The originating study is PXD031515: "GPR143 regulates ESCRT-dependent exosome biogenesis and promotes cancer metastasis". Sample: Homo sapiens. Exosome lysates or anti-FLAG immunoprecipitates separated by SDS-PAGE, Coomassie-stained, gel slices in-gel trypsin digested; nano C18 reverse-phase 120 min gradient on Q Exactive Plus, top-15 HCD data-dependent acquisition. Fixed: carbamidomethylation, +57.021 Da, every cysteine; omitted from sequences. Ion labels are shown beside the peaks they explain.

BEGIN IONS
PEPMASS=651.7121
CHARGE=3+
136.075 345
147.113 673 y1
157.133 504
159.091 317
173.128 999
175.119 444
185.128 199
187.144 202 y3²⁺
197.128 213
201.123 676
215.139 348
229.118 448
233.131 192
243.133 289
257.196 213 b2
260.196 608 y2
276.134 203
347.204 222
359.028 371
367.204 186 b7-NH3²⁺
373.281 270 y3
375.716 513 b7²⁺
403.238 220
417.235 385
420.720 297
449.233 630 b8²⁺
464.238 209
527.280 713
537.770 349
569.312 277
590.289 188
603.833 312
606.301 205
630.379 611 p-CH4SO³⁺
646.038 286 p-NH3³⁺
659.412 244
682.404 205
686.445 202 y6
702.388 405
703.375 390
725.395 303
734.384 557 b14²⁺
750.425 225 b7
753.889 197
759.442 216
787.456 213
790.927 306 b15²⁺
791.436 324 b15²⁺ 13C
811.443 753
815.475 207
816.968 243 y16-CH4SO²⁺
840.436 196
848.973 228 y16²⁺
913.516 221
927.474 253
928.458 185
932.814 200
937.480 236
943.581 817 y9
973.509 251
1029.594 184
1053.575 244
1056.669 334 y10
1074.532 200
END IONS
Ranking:
- KKDGALHM[Oxidation]IGSLAEILLK | 0.99
Modifications: oxidation on M8
Explained intensity: 34%
Source protein: Importin-7 (IPO7, O95373)
Position in protein: 428-445
Taxon: Homo sapiens
Residues the ladder does not order: D3-H7, G10-L12, A13-E14